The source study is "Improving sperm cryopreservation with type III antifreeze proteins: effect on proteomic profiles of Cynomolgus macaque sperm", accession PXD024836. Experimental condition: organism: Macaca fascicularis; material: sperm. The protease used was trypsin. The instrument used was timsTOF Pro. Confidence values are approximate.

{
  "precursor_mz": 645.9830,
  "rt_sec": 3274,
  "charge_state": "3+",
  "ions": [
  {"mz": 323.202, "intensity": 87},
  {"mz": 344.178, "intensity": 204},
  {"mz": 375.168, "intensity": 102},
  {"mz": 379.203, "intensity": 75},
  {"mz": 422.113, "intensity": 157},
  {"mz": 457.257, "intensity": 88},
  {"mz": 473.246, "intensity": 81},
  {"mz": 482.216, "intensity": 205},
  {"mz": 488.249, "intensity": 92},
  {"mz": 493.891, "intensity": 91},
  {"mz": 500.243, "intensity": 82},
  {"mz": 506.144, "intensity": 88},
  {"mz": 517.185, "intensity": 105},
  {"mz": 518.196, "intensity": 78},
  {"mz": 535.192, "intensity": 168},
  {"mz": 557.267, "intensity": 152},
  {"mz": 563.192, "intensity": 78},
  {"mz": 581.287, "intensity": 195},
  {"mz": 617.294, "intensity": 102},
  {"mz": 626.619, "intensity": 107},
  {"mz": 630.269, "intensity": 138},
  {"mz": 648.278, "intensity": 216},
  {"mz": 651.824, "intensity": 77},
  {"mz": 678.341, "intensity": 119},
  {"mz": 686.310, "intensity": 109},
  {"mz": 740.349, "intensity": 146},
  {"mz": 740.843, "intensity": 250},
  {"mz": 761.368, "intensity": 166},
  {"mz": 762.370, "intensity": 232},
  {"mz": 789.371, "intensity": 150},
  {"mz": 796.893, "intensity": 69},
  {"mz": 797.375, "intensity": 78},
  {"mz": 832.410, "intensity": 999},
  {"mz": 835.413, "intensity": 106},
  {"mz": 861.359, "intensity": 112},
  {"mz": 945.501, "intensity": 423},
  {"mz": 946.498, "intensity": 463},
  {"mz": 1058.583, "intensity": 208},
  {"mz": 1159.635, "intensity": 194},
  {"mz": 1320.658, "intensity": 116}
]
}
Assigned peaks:
  482.216 y4
  581.287 y5 +V
  678.341 y6 +P
  761.368 y7 +T[Dehydrated]
  832.410 y8 +A
  945.501 y9 +I
  473.246 y9²⁺
  1058.583 y10 +L
  1159.635 y11 +T
  740.349 y13²⁺ +C[Carbamidomethyl]C[Carbamidomethyl]
  796.893 y14²⁺ +I
  344.178 b3 +TEI
  457.257 b4 +I
  617.294 b5 +C[Carbamidomethyl]
  651.824 y12-NH3²⁺
  375.168 int(C[Carbamidomethyl]TL)
  422.113 int(C[Carbamidomethyl]C[Carbamidomethyl]T)
  488.249 int(C[Carbamidomethyl]TLI)
  946.498 y9 13C
Putative peptide: TEIIC[Carbamidomethyl]C[Carbamidomethyl]TLIAT[Dehydrated]PVGYDK (confidence 90%)
PTMs: carbamidomethylation on C5, carbamidomethylation on C6 and dehydration on T11; Calculated mass: 1934.9482 Da; Intensity explained: 61%; Measured neutral mass: 1934.927 Da; Order not fixed by the main ion series: T1-I3, G14-K17